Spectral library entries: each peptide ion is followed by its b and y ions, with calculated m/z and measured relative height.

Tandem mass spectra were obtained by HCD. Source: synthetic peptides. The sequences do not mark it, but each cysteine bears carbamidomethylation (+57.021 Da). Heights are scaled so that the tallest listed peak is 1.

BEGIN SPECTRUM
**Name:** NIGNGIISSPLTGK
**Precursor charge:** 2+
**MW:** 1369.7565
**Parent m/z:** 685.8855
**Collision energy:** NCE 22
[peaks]
(147.113 : 0.03) [y1]
(204.134 : 0.10) [y2]
(228.134 : 0.59) [b2]
(285.156 : 0.11) [b3]
(305.182 : 0.07) [y3]
(399.199 : 0.12) [b4]
(456.220 : 0.07) [b5]
(515.319 : 0.19) [y5]
(569.304 : 0.26) [b6]
(572.322 : 0.15) [y12++]
(602.351 : 0.20) [y6]
(628.864 : 0.12) [y13++]
(682.388 : 0.13) [b7]
(689.383 : 0.56) [y7]
(769.420 : 0.05) [b8]
(802.467 : 0.93) [y8]
(856.452 : 0.04) [b9]
(915.551 : 0.12) [y9]
(972.572 : 0.27) [y10]
(1066.589 : 0.02) [b11]
(1086.615 : 0.17) [y11]
(1143.637 : 1.00) [y12]
(1167.637 : 0.04) [b12]
END SPECTRUM

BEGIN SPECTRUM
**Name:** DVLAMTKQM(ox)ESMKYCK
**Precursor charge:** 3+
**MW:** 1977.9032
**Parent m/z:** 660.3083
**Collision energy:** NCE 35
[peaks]
(147.113 : 0.72) [y1]
(215.103 : 1.00) [b2]
(307.143 : 0.44) [y2]
(328.187 : 0.39) [b3]
(399.224 : 0.10) [b4]
(470.207 : 0.28) [y3]
(598.302 : 0.13) [y4]
(610.759 : 0.09) [y9++]
(674.807 : 0.16) [y10++]
(725.330 : 0.28) [y11++]
(729.342 : 0.06) [y5]
(790.851 : 0.31) [y12++]
(816.374 : 0.10) [y6]
(826.369 : 0.33) [y13++]
(882.911 : 0.17) [y14++]
(945.417 : 0.08) [y7]
(1092.452 : 0.07) [y8]
(1220.511 : 0.08) [y9]
END SPECTRUM

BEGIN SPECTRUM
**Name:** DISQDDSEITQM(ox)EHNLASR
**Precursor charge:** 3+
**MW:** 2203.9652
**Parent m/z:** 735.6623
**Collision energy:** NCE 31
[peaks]
(175.119 : 0.36) [y1]
(229.118 : 0.75) [b2]
(262.151 : 0.18) [y2]
(333.188 : 0.33) [y3]
(487.230 : 0.19) [y8++]
(560.315 : 0.28) [y5]
(601.783 : 0.67) [y10++]
(658.325 : 0.44) [y11++]
(697.374 : 0.48) [y6]
(722.846 : 0.19) [y12++]
(766.362 : 0.67) [y13++]
(823.876 : 0.35) [y14++]
(826.417 : 0.21) [y7]
(881.389 : 1.00) [y15++]
(936.899 : 0.23) [b16++]
(988.934 : 0.49) [y17++]
(1202.558 : 0.23) [y10]
END SPECTRUM

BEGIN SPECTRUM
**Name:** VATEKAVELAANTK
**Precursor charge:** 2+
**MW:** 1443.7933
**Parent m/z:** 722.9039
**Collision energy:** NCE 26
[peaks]
(147.113 : 0.12) [y1]
(171.113 : 0.19) [b2]
(248.160 : 0.25) [y2]
(272.160 : 0.16) [b3]
(362.203 : 0.23) [y3]
(401.203 : 0.27) [b4]
(433.241 : 0.30) [y4]
(471.269 : 0.03) [b9++]
(504.278 : 0.26) [y5]
(506.787 : 0.06) [b10++]
(522.806 : 0.23) [y10++]
(529.298 : 0.21) [b5]
(542.306 : 0.04) [b11++]
(587.327 : 0.18) [y11++]
(599.327 : 0.03) [b12++]
(600.335 : 0.40) [b6]
(617.362 : 0.27) [y6]
(637.851 : 1.00) [y12++]
(649.851 : 0.13) [b13++]
(673.370 : 0.47) [y13++]
(699.404 : 0.29) [b7]
(746.404 : 0.45) [y7]
(828.446 : 0.17) [b8]
(845.473 : 0.44) [y8]
(916.510 : 0.75) [y9]
(941.530 : 0.11) [b9]
(1012.567 : 0.13) [b10]
(1044.605 : 0.23) [y10]
(1083.604 : 0.09) [b11]
(1173.647 : 0.09) [y11]
(1197.647 : 0.06) [b12]
(1274.695 : 0.08) [y12]
END SPECTRUM

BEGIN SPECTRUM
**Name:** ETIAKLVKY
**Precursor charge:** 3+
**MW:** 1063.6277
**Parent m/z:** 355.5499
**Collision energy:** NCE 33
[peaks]
(182.081 : 0.37) [y1]
(310.176 : 1.00) [y2]
(325.715 : 0.17) [y5++]
(361.234 : 0.21) [y6++]
(409.245 : 0.28) [y3]
(415.219 : 0.04) [b4]
(417.776 : 0.06) [y7++]
(522.329 : 0.32) [y4]
(650.424 : 0.11) [y5]
(721.461 : 0.20) [y6]
END SPECTRUM

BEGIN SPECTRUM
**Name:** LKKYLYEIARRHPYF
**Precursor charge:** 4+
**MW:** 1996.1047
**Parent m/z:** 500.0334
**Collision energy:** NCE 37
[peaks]
(166.086 : 0.30) [y1]
(242.186 : 0.07) [b2]
(329.150 : 0.09) [y2]
(370.281 : 0.05) [b3]
(405.250 : 0.06) [b6++]
(426.202 : 0.17) [y3]
(473.754 : 0.06) [y7++]
(530.296 : 0.43) [y8++]
(533.345 : 0.16) [b4]
(563.261 : 0.04) [y4]
(594.817 : 0.83) [y9++]
(611.349 : 0.12) [b14+++]
(628.681 : 0.06) [y14+++]
(676.349 : 0.98) [y10++]
(732.891 : 0.41) [y11++]
(814.423 : 1.00) [y12++]
(878.470 : 0.50) [y13++]
END SPECTRUM

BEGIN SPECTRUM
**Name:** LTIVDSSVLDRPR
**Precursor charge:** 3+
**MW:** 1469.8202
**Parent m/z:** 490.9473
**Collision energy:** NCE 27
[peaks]
(175.119 : 0.01) [y1]
(214.640 : 0.02) [y3++]
(215.139 : 0.16) [b2]
(272.172 : 0.02) [y2]
(328.223 : 0.01) [b3]
(421.746 : 0.01) [y7++]
(428.273 : 0.07) [y3]
(465.262 : 0.19) [y8++]
(522.775 : 0.34) [y9++]
(543.300 : 0.01) [y4]
(572.309 : 0.65) [y10++]
(628.852 : 1.00) [y11++]
(629.350 : 0.55) [b6]
(656.384 : 0.01) [y5]
(679.375 : 0.44) [y12++]
(1044.543 : 0.01) [y9]
END SPECTRUM